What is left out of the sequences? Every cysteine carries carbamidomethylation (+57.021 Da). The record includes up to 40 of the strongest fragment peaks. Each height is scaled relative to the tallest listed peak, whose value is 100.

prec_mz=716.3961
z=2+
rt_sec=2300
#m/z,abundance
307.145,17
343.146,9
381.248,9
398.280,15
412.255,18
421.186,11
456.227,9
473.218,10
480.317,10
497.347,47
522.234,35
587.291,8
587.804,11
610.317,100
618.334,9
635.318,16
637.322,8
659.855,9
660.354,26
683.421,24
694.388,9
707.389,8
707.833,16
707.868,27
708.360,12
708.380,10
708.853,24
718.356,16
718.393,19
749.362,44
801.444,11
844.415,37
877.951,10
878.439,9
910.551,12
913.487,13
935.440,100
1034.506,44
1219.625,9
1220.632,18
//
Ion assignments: none
Leading candidate: unassigned
Measured neutral mass: 1430.778 Da

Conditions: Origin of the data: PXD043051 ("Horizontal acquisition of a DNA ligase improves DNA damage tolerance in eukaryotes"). The sample is from Adineta vaga. Soluble protein extraction by Dounce lysis, dialysis, FASP tryptic digestion, nanoUHPLC (C18 25 cm) on timsTOF Pro (Bruker) nanoLC-MS/MS. Sample details: material: whole animal soluble protein extract. The proteins were cleaved with trypsin. What were the spectra measured on? timsTOF Pro.